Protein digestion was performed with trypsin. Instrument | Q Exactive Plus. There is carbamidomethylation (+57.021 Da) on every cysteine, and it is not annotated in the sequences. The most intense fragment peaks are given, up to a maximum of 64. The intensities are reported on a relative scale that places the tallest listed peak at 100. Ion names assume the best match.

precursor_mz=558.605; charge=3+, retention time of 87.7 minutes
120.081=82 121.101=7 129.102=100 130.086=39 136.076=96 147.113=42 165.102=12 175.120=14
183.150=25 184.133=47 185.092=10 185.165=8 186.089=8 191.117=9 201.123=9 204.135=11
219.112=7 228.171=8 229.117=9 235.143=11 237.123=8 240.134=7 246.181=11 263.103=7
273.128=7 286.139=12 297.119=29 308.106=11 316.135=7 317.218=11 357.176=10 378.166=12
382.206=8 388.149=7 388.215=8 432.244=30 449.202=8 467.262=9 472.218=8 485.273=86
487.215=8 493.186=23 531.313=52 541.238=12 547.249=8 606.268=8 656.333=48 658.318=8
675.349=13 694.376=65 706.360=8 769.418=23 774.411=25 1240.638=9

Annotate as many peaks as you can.
147.11 y1, 388.22 y4, 485.27 y5, 656.33 y7, 769.42 y8, 308.11 b2, 493.19 b4, 606.27 b5, 129.10 y1-H2O, 130.09 y1-NH3, 467.26 y5-H2O, 357.18 int. QLD, 382.21 int. PLGN, 120.08 imm(F)

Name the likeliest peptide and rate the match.
FCGQLDSPLGNPPGSK, high

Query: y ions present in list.
y1, y4, y5, y7 and y8.

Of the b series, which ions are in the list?
b2, b4 and b5.

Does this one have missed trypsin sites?
Zero missed sites.